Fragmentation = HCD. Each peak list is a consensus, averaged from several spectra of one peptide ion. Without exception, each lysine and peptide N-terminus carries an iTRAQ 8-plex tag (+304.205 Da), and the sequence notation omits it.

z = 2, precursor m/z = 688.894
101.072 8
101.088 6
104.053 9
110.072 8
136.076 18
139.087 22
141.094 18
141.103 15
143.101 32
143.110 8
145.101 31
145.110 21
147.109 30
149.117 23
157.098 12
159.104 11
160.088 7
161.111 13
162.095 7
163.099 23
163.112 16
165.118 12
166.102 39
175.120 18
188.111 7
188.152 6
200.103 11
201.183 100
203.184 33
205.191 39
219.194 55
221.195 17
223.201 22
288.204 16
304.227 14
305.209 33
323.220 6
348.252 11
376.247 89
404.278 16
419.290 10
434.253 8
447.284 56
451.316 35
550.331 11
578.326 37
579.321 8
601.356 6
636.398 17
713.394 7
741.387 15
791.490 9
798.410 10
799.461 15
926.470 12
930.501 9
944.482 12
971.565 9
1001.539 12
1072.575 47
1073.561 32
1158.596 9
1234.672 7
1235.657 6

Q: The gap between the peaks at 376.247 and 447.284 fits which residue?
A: Gap: 71.037 | Match: alanine (A) | Residue mass: 71.037

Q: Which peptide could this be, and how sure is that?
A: AAMYGQK
Conf.: firm
Could also be: nothing close

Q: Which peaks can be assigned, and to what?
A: [(101.072, "imm. Q"), (104.053, "imm. M"), (136.076, "imm. Y"), (305.209, "tag ion"), (348.252, "a1"), (376.247, "b1"), (419.290, "a2"), (447.284, "b2"), (451.316, "y1"), (550.331, "a3"), (578.326, "b3"), (579.321, "b3+i"), (636.398, "y3"), (713.394, "a4"), (741.387, "b4"), (798.410, "b5"), (799.461, "y4"), (926.470, "b6"), (930.501, "y5"), (1001.539, "y6")]

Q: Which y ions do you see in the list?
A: y1, y3, y4, y5 and y6.

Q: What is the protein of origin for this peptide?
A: Glutathione reductase (gor, P06715), residues 23 to 29.

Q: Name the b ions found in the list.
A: b1, b2, b3, b4, b5 and b6.

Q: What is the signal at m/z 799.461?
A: mz=799.461; ion=y4; description=the last 4 residues (YGQK), charge 1+